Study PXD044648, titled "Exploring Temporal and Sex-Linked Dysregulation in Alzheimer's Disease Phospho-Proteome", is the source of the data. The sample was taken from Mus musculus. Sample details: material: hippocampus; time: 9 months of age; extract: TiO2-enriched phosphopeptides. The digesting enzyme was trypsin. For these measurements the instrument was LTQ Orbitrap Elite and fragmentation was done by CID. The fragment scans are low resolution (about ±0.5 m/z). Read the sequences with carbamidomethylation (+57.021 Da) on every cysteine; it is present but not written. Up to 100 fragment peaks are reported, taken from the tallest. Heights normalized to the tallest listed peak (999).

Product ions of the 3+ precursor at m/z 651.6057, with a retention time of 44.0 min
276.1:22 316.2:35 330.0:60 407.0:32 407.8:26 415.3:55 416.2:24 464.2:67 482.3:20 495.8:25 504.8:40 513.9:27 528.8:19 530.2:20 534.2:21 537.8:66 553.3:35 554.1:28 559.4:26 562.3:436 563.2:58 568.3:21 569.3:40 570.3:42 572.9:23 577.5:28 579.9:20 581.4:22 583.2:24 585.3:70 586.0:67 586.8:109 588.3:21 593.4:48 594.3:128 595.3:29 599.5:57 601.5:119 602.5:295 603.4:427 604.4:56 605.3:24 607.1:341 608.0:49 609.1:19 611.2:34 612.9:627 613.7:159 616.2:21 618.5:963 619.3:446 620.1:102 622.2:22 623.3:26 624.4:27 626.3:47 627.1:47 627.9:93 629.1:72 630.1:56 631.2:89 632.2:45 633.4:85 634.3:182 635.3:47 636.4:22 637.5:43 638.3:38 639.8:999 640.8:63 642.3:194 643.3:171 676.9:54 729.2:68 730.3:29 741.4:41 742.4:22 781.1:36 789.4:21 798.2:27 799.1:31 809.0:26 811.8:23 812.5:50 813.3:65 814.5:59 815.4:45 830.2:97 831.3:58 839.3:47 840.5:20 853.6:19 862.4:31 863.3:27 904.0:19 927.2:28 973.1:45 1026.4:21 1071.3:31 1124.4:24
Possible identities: {"EVENEQTPVS(ph)EPEEEK": "confident"}
Chemical formula: C77H122N19O38P; Calculated monoisotopic mass: 1951.7936 Da; Share of listed intensity explained: 28%; Cleavages seen: 5 of 15; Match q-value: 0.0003; Measured neutral mass: 1951.795 Da
Ion assignments: 276.1 y2 | 534.2 y4 | 631.2 y5 | 562.3 y9++ | 729.2 b6 | 830.2 b7 | 627.9 y11-H3PO4++ | 612.9 y10++ or b11-H3PO4++ | 618.5 precursor-H3PO4+++ | 632.2 y5 isotope | 730.3 b6 isotope | 831.3 b7 isotope